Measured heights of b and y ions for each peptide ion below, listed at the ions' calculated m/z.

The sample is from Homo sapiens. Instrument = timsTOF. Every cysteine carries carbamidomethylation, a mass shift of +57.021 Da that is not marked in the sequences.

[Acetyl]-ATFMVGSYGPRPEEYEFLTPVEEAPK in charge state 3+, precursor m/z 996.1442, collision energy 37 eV
```text
* 244.166/16 y2
* 315.203/15 y3
* 362.171/23 b3
* 385.208/22 y7²⁺
* 435.732/32 y8²⁺
* 444.245/17 y4
* 492.274/20 y9²⁺
* 493.212/39 b4
* 565.808/25 y10²⁺
* 573.288/11 y5
* 592.280/36 b5
* 605.290/27 b11²⁺
* 630.330/12 y11²⁺
* 649.301/23 b6
* 672.356/8 y6
* 711.861/23 y12²⁺
* 718.337/10 b13²⁺
* 736.333/16 b7
* 769.409/100 y7
* 782.859/35 b14²⁺
* 864.390/12 b15²⁺
* 870.457/71 y8
* 889.430/18 y15²⁺
* 899.397/16 b8
* 928.912/13 b16²⁺
* 956.418/23 b9
* 983.541/16 y9
* 1002.446/16 b17²⁺
* 1016.007/32 y17²⁺
* 1044.518/79 y18²⁺
* 1053.471/12 b10
* 1058.988/5 b18²⁺
* 1109.512/24 b19²⁺
* 1126.050/25 y19²⁺
* 1130.609/18 y10
* 1169.566/9 y20²⁺
* 1198.076/47 y21²⁺
* 1207.572/25 b21²⁺
* 1209.572/14 b11
* 1247.610/43 y22²⁺
* 1259.652/8 y11
* 1306.625/10 b12
* 1313.131/31 y23²⁺
* 1336.615/9 b23²⁺
* 1386.665/14 y24²⁺
* 1422.715/7 y12
* 1564.710/10 b14
```

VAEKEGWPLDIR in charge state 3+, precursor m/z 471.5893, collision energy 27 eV
```text
* 288.203/31 y2
* 307.187/99 y5²⁺
* 403.230/42 y3
* 516.314/99 y4
* 557.306/100 y9²⁺
* 613.367/96 y5
* 614.314/34 b6
* 621.828/97 y10²⁺
* 657.346/85 y11²⁺
* 799.446/46 y6
* 800.394/44 b7
* 856.468/69 y7
* 985.510/84 y8
* 1010.531/39 b9
```

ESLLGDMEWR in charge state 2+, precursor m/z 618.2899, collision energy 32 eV
```text
* 330.166/34 b3
* 361.198/68 y2
* 490.241/56 y3
* 621.281/41 y4
* 736.308/68 y5
* 793.330/100 y6
* 906.414/67 y7
* 1019.498/24 y8
* 1106.530/24 y9
```

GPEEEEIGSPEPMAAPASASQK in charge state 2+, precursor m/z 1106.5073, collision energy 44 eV
```text
* 362.203/31 y3
* 520.273/39 y5
* 542.209/44 b5
* 671.252/62 b6
* 688.362/100 y7
* 759.400/65 y8
* 784.336/56 b7
* 830.437/53 y9
* 841.357/24 b8
* 928.389/38 b9
* 1058.530/31 y11
* 1154.485/24 b11
* 1284.625/43 y13
* 1428.679/35 y15
* 1453.615/46 b14
* 1524.652/27 b15
```

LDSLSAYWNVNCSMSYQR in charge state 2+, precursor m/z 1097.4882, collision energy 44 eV
```text
* 466.241/90 y3
* 553.273/100 y4
* 936.446/95 b8
* 1045.419/83 y8
* 1258.530/88 y10
```